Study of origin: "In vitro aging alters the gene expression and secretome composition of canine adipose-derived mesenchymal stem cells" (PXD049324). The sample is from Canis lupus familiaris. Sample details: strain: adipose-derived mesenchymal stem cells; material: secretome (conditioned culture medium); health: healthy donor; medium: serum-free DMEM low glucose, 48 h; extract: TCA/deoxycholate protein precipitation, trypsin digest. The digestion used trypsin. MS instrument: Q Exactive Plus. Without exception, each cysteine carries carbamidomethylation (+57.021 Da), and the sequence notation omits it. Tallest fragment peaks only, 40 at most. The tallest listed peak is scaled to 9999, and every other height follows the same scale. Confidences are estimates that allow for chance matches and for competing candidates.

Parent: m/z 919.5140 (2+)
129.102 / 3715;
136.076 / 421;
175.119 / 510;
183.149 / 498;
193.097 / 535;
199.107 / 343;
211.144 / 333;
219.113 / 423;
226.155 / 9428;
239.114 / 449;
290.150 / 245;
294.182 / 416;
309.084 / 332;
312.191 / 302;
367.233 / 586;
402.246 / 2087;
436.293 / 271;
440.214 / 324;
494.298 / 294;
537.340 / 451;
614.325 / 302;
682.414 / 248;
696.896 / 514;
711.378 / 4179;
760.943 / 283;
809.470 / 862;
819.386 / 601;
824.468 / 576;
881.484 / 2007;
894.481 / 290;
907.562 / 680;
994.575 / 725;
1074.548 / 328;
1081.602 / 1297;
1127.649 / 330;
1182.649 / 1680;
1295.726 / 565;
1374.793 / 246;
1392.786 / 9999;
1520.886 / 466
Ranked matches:
- GYPKPLTSLGLPPDVQR [confident]
Modified residues: none
Elemental formula: C84H136N22O24
Monoisotopic mass: 1837.0098 Da
Precursor mass error: +2.0 ppm
Matched intensity: 82%
Stretches of unproven order: G1-Y2, P13-D14, V15-Q16
Fragment assignments: 1392.79 -> y13; 226.16 -> int. PK; 711.38 -> y6; 402.25 -> y3; 881.48 -> y8; 1182.65 -> y11; 1081.60 -> y10; 809.47 -> y15^2; 994.58 -> y9; 824.47 -> y7; 1295.73 -> y12; 193.10 -> a2; 696.90 -> y13^2; 175.12 -> y1; 183.15 -> int. PL-28; 1520.89 -> y14; 537.34 -> int. PKPLT; 136.08 -> immonium Y; 294.18 -> int. PLT-18; 211.14 -> int. PL; 1127.65 -> b11; 440.21 -> int. PDVQ; 312.19 -> int. PLT; 614.33 -> y5; 760.94 -> y14^2; 436.29 -> int. PKPL; 290.15 -> a3